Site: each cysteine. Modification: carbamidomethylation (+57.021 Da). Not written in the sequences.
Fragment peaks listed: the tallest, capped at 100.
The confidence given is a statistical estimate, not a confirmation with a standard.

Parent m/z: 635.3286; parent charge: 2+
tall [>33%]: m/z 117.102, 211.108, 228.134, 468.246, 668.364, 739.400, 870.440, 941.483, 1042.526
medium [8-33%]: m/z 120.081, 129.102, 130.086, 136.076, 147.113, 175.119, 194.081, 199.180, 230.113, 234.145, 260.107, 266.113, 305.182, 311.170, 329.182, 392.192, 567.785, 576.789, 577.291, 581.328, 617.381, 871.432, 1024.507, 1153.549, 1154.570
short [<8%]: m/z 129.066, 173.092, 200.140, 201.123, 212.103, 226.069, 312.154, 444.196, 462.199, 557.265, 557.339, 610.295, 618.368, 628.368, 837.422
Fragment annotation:
mz,ion
129.102,y1-18
130.086,y1-17
136.076,immonium Y
147.113,y1
173.092,internal-TA
200.140,a2
201.123,internal-SI
211.108,b2-17
212.103,internal-QT-18
228.134,b2
230.113,internal-QT
234.145,y2
305.182,y3
311.170,b3-18
312.154,b3-17
329.182,b3
468.246,y4
576.789,y11-18^2+
581.328,y5
668.364,y6
739.400,y7
870.440,y8
941.483,y9
1024.507,y10-18
1042.526,y10
1153.549,y11-17
Candidate peptides:
#1 VQTAMASIYASK (firm, 99%)
Molecular formula: C55H92N14O18S; Monoisotopic mass: 1268.6435 Da; Intensity explained: 72%; Cleavages seen: 10 of 11; Protein match: Nascent polypeptide-associated complex subunit alpha-like UBA domain-containing protein (LOC101268083, A0A3Q7JER0); Protein positions: 41-52; Observed mass: 1268.643 Da

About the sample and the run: Sample: Solanum lycopersicum. Sample details: strain: Micro-Tom; material: stamens from 10 mm floral buds. Enzyme used for proteolysis: trypsin. Acquisition instrument: Q Exactive.